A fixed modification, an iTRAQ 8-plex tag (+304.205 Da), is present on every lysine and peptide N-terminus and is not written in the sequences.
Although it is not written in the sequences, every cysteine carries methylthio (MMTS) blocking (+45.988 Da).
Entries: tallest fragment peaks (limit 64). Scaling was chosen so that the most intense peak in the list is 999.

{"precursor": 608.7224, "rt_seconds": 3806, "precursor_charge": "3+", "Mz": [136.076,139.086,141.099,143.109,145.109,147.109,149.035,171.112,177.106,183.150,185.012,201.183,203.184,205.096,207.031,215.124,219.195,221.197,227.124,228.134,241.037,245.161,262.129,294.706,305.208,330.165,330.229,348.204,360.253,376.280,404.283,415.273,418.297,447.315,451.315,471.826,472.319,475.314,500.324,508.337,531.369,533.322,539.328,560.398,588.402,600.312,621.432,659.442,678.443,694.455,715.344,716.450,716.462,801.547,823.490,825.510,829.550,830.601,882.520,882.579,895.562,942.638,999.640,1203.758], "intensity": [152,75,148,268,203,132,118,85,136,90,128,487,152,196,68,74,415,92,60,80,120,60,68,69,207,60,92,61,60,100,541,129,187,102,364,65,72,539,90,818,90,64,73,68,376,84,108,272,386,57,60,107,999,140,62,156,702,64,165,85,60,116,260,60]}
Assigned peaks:
171.11 internal-GL
205.10 internal-GF
228.13 internal-GLG
376.28 a1
404.28 b1
447.32 a2
451.32 y1
475.31 b2
508.34 y2
560.40 a3
588.40 b3
621.43 y3
659.44 b4
678.44 y4
716.46 b5
801.55 a6
825.51 y5
829.55 b6
882.52 y6
942.64 b7
999.64 b8
1203.76 b10
Possible sequences:
#1 VALAGLLGFGLGK, probability 0.99
Modified residues: only the fixed ones; Formula: C72[13C]14H146N20[15N]2O20; Explained intensity: 57%; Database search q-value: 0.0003; Protein match: OCIA domain-containing protein 2 (OCIAD2, Q56VL3); Residues: 87-99; Protein's organism: Homo sapiens

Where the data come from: The biological source of the sample is Homo sapiens. The study examines how the proteome of the human lung adenocarcinoma cell line Calu-3 changes on SARS-CoV-2 infection. Infection was done with and without calpeptin, a cysteine protease inhibitor that acts on the viral protease Mpro and on host cathepsin L and calpain. Each sample was fractionated, apparently by cation exchange, and the fractions were analysed by LC-MS/MS. enzyme=trypsin. Mass spectrometer: TripleTOF 5600.